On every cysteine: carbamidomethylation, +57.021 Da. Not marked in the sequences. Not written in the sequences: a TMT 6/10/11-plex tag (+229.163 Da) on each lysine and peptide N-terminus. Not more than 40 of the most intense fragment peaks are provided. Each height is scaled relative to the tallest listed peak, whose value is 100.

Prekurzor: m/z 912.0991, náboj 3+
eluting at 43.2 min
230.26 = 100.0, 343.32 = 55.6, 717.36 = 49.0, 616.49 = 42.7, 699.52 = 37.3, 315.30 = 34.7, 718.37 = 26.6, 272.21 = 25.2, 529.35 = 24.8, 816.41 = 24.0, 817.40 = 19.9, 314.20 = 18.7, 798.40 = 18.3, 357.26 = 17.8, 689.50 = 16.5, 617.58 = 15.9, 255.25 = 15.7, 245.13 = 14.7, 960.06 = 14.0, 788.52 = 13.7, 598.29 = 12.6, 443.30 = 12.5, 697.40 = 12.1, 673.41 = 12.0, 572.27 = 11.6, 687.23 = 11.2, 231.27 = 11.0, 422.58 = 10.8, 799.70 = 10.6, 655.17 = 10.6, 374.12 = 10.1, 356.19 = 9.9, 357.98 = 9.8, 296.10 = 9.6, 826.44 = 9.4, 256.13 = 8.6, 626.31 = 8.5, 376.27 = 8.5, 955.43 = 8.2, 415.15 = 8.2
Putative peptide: IWSTVPTDEEDEMEEATNRPR
Certainty: highly likely
Alternatives: nothing close
Modified residues: only the fixed ones
Formula: C112[13C]4H181N30[15N]O43S
Calculated monoisotopic mass: 2733.2755 Da
Intensity explained: 58%
Bond coverage: 7 of 20
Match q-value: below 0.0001
Organism: Mus musculus
Peak labels: 272.21 [y2], 357.98 [y6^2+], 960.06 [y16^2+], 343.32 [b1], 529.35 [b2], 616.49 [b3], 717.36 [b4], 255.25 [y2-NH3], 626.31 [y5-NH3], 697.40 [y6-NH3], 826.44 [y7-NH3], 955.43 [y8-NH3], 598.29 [b3-H2O], 699.52 [b4-H2O], 315.30 [a1], 788.52 [a5], 798.40 [b5-H2O or y20^3+], 816.41 [b5 or b12^2+], 617.58 [b3 isotope], 718.37 [b4 isotope]

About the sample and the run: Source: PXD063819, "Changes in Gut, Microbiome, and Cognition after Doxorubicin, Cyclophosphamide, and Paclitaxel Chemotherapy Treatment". The analysed material came from Mus musculus. Proteins were proteolysed with trypsin. Acquired on Orbitrap Eclipse. Expect fragment mass errors of up to 0.5 m/z.